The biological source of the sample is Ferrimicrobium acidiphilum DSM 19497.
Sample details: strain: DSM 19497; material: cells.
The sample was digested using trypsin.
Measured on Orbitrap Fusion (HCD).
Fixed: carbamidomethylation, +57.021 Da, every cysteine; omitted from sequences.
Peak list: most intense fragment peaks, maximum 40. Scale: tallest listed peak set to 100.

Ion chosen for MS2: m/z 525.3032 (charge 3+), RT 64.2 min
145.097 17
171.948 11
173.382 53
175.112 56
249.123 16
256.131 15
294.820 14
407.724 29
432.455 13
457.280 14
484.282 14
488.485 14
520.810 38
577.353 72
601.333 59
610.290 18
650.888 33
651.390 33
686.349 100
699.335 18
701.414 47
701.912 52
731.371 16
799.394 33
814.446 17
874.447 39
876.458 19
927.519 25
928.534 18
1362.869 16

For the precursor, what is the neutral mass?
The m/z less the proton mass (1.00728), all multiplied by 3, is 1572.888 Da.

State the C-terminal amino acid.
R (arginine).

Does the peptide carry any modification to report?
No, nothing to report.

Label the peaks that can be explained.
y6 686.35
y7 814.45
y7^2 407.72
y9^2 520.81
y10^2 577.35
y11^2 650.89
y12^2 701.41
b3-H2O 256.13
a2 145.10
int TF 249.12
y11^2 isotope 651.39
y12^2 isotope 701.91

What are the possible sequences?
ATTFIILKPDAVER - 0.99